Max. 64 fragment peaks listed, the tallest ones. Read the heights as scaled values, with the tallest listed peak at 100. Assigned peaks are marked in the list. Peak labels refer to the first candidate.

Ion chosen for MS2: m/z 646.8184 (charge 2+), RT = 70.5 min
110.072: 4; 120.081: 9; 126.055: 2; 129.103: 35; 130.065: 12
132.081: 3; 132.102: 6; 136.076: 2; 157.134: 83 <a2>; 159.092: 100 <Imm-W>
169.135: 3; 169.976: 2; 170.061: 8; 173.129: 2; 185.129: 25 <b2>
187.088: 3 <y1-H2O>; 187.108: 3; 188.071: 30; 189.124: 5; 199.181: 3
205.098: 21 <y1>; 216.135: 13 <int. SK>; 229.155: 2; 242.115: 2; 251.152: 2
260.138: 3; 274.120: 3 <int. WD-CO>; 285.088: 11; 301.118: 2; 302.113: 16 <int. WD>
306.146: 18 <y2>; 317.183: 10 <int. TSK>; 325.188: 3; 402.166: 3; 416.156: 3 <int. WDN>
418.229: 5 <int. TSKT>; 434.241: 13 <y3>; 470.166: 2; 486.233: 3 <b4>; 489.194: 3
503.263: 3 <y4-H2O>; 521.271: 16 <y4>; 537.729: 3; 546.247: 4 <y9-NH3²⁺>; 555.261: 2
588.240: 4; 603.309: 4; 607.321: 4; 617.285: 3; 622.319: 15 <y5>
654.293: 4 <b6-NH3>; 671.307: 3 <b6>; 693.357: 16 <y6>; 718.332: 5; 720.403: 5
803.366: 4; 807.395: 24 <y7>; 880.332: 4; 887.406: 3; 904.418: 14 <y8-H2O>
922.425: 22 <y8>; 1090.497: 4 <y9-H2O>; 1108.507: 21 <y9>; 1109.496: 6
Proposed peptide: AIWDNATSKTW (confidence 0.99)
Modifications: none; Chemical formula: C59H85N15O18; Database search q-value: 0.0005; Residues whose order the peaks leave open: A1-I2

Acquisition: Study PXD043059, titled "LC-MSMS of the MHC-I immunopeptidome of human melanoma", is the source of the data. Sample species: Homo sapiens. Experimental condition: extract: MHC class I immunoprecipitated peptides. Proteolytic digestion was not part of the sample preparation. Spectrometer: orbitrap.